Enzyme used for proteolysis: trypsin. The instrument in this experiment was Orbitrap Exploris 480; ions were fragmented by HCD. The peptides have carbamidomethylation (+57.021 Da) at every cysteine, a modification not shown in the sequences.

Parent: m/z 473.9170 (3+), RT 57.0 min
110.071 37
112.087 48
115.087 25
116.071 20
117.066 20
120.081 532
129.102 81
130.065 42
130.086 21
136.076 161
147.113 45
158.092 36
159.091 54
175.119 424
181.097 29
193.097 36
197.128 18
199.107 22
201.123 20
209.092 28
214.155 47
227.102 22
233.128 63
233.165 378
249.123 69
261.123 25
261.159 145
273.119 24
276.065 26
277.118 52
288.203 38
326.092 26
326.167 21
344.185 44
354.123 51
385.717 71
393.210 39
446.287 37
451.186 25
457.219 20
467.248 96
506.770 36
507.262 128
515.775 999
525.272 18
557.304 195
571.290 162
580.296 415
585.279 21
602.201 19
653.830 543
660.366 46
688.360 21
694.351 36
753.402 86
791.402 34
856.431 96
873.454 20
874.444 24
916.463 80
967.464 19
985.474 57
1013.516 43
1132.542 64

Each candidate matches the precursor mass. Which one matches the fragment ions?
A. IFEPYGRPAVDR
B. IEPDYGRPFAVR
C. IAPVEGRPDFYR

A, sequence IFEPYGRPAVDR. Tally of matched b and y ions: 8 for A, 2 for B and 2 for C.

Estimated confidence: 99%
Peak identities:
515.775 → y9++
653.830 → y11++
120.081 → imm. F
175.119 → y1
580.296 → y10++
233.165 → a2
557.304 → y5
571.290 → y10-H2O++
136.076 → imm. Y
261.159 → b2
507.262 → b9-H2O++
467.248 → y8++
753.402 → y7-NH3
916.463 → y8-NH3
385.717 → y7++
249.123 → int. FE-CO
233.128 → int. PY-CO
277.118 → int. FE
112.087 → imm. R-NH3
344.185 → y9+++
1013.516 → b9-H2O
506.770 → y9-H2O++
158.092 → y1-NH3
209.092 → int. EP-H2O
261.123 → int. PY
273.119 → y2-NH3
199.107 → int. EP-CO
227.102 → int. EP